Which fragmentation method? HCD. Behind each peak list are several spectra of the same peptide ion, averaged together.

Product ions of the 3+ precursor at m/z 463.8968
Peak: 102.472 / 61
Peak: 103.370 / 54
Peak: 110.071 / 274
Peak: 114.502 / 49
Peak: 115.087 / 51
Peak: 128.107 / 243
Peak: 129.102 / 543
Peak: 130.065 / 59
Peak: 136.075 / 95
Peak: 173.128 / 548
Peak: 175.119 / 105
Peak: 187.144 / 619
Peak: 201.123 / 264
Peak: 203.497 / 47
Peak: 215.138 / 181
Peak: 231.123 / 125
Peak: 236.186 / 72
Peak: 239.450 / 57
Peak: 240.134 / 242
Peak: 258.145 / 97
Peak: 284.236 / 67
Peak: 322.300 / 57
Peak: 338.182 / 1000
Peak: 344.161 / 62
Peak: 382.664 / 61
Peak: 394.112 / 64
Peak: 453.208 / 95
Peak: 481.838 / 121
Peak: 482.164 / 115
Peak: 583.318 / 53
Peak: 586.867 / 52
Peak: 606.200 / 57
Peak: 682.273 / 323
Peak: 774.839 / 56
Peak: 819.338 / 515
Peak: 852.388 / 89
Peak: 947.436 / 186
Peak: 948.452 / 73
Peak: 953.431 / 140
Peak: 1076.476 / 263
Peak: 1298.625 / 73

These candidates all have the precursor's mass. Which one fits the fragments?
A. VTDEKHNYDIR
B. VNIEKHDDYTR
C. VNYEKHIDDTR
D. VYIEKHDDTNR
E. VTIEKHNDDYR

E. b and y ions matched: 2 for A, 1 for B, 1 for C, 1 for D and 8 for E.

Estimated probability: 99%
Interpreted peaks:
175.119: y1 +R
338.182: y2 +Y
453.208: y3 +D
682.273: y5 +ND
819.338: y6 +H
947.436: y7 +K
1076.476: y8 +E
201.123: b2 +VT
173.128: a2
187.144: int(TI-CO)
215.138: int(TI)
240.134: int(EK-H2O)
258.145: int(EK)
482.164: int(HNDD)
110.071: imm H
136.075: imm Y
948.452: y7 13C